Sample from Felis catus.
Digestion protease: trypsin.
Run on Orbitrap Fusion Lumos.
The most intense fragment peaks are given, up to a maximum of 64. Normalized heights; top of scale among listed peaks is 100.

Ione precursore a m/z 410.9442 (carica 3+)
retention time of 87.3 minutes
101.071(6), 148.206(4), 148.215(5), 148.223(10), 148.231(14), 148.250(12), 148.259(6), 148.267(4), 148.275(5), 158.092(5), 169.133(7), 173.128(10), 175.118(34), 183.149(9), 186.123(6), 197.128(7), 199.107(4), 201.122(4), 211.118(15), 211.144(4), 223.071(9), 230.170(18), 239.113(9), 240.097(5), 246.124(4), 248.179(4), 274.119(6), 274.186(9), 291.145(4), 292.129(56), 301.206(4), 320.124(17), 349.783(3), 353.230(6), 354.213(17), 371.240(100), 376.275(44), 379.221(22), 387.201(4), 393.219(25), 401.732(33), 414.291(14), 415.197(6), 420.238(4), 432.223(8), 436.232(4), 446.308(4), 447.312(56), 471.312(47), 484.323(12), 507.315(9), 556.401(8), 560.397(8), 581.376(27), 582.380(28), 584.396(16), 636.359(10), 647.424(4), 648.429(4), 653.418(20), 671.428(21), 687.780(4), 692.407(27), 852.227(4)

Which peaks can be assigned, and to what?
230.170 whole tag | 301.206 b1 | 376.275 y1 | 414.291 b2 | 447.312 y2 | 471.312 b3 | 556.401 a4 | 560.397 y3 | 584.396 b4 | 647.424 y4 | 653.418 b5-H2O | 671.428 b5

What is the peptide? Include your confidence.
(+229.16)-AIGISLAK(+229.16)
Certainty: 98%

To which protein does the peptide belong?
AU RNA binding methylglutaconyl-CoA hydratase (AUH, A0ABI7WWN2), residues 227 to 234 (other genes whose proteins hold it: 1).

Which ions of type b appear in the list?
b1, b2, b3, b4 and b5.